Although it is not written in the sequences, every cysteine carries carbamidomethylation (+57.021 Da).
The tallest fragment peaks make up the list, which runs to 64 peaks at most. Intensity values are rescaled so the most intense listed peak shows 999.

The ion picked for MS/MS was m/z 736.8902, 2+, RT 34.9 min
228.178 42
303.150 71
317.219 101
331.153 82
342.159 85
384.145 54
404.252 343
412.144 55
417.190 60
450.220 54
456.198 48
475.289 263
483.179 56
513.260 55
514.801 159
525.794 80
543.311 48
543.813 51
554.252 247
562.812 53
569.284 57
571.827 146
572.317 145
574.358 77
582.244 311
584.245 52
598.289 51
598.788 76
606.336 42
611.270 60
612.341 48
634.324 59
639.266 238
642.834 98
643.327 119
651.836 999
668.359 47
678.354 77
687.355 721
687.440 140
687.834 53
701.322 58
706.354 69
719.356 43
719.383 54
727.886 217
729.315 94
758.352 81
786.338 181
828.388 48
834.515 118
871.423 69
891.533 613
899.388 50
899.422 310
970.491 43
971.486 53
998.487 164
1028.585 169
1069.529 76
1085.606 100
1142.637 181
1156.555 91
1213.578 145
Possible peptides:
1. VACGGHGFLVASGIK, probability 99%
PTMs: only the fixed ones; Molecular formula: C65H105N19O18S; Monoisotopic mass: 1471.7606 Da; Backbone bonds with an ion: 13 of 14; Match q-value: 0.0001
Peak labels: 303.150 (a3) | 317.219 (y3) | 342.159 (internal HGF) | 404.252 (y4) | 412.144 (internal CGGH) | 450.220 (b9++) | 475.289 (y5) | 514.801 (y10++) | 543.311 (y11++) | 543.813 (y11++ iso1) | 554.252 (a6) | 562.812 (y12-H2O++) | 571.827 (y12++) | 574.358 (y6) | 582.244 (b6) | 598.289 (b13-H2O++) | 611.270 (a7) | 639.266 (b7) | 642.834 (y13-H2O++) | 643.327 (y13-NH3++) | 651.836 (y13++) | 678.354 (y14-H2O++) | 687.355 (y14++) | 687.440 (y7) | 727.886 (parent-H2O++) | 786.338 (b8) | 834.515 (y8) | 871.423 (a9) | 891.533 (y9) | 899.422 (b9) | 970.491 (a10) | 998.487 (b10) | 1028.585 (y10) | 1069.529 (b11) | 1085.606 (y11) | 1142.637 (y12) | 1156.555 (b12) | 1213.578 (b13)

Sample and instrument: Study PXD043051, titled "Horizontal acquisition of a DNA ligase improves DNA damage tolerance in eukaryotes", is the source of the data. Sample: Adineta vaga. Experimental condition: material: whole animal soluble protein extract. Proteolysis was carried out with trypsin. Spectra from timsTOF Pro.